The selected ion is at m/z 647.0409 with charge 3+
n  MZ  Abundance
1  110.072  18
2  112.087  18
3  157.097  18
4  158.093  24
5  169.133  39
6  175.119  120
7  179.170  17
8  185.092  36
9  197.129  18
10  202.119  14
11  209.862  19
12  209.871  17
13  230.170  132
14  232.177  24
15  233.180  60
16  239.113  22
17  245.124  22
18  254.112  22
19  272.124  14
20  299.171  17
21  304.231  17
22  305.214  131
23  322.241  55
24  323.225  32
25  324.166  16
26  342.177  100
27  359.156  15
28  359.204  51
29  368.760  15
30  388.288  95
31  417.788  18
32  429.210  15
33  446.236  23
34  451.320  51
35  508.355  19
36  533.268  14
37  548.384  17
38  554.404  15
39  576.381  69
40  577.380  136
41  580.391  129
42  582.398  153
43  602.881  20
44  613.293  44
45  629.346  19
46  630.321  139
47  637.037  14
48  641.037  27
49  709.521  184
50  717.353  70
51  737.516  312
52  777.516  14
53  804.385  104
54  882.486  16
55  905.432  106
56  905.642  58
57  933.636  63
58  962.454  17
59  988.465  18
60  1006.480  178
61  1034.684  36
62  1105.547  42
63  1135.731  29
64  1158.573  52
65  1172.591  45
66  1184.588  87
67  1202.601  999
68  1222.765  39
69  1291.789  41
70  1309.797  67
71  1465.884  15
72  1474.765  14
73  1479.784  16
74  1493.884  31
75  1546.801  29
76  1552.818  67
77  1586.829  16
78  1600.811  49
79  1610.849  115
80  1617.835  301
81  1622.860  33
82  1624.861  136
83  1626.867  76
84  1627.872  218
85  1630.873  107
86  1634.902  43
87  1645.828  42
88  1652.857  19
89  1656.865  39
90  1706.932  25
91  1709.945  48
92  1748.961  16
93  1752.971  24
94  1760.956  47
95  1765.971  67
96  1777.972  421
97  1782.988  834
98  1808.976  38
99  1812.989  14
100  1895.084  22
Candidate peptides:
1. (tmtpro)-K(tmtpro)PVTTSSPSSPSR: 0.99
Mods: a TMTpro tag on the N-terminus and a TMTpro tag on K1
Chemical formula: C71[13C]14H145N19[15N]4O27
Calculated mass: 1938.1031 Da
Error: -1.2 ppm
Cleavages seen: 11 of 12
From protein: Sorbin and SH3 domain-containing protein 2 isoform X1 (SORBS2, A0A9F5MUI1)
Position in protein: 654-666
Organism: Python bivittatus
Measured neutral mass: 1938.101 Da
Peak labels:
ion	m/z
y1 +R	175.119
y3 +PS	359.204
y4 +S	446.236
y5 +S	533.268
y6 +P	630.321
y7 +S	717.353
y8 +S	804.385
y9 +T	905.432
y10 +T	1006.480
y11 +V	1105.547
y12 +P	1202.601
b1 +(tmtpro)-K(tmtpro)	737.516
b2²⁺ +P	417.788
b3 +V	933.636
b4 +T	1034.684
b5 +T	1135.731
b6 +S	1222.765
b7 +S	1309.797
b9 +PS	1493.884
y1-NH3	158.093
y2-NH3	245.124
y3-NH3	342.177
y4-NH3	429.210
y6-NH3	613.293
y10-H2O	988.465
y12-H2O	1184.588
b6-H2O²⁺	602.881
b7-H2O	1291.789
a1	709.521
a3	905.642
a9	1465.884
precursor-H2O³⁺	641.037
int(SP-CO)	157.097
int(PV-CO)	169.133
int(SP)	185.092
int(PV)	197.129
int(SSP-H2O)	254.112
int(SSP)	272.124
int(SSPS)	359.156
R-NH3 immonium	112.087
intact tag	305.214

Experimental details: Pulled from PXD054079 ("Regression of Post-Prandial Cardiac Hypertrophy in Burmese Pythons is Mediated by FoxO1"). The origin of the sample is Python bivittatus. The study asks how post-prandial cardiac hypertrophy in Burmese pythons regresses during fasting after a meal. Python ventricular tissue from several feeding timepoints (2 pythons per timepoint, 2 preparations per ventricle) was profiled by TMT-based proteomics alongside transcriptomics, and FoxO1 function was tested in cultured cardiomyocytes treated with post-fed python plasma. Ventricle lysed in SDS buffer, reduced/alkylated, SP3 digestion with Lys-C/trypsin, TMTpro 16-plex labelling, high-pH reversed-phase fractionation into 12 fractions, nano C18 LC on Q Exactive HF-X, HCD MS2 data-dependent top-15. Recorded for this sample: material: heart ventricle tissue; mixed: pooled feeding timepoints (TMT multiplex). The peptides result from digestion with trypsin. Instrument of acquisition: Q Exactive HF-X. Note that fragments of known charge are reported as if singly charged.